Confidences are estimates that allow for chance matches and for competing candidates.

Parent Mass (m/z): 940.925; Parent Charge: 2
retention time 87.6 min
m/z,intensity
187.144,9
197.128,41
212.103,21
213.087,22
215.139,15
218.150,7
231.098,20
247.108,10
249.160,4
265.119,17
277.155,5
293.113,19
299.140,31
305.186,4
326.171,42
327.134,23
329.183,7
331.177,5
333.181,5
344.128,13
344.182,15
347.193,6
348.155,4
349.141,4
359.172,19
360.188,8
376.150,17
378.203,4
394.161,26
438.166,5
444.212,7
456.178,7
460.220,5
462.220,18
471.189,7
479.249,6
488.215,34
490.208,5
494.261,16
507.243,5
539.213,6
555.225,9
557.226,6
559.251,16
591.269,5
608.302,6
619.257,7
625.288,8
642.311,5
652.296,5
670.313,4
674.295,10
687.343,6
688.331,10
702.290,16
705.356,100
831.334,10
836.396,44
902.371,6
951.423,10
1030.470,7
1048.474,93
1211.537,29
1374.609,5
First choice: no confident match

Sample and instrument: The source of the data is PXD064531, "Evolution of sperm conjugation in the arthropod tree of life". Conditions of this sample: organism: Cuerna striata; material: spermatostyles (pooled from several males); extract: SDS-PAGE gel slice, in-gel tryptic digest; fraction: gel slice 3. Digest: trypsin. The measurements were made on Orbitrap Fusion Lumos.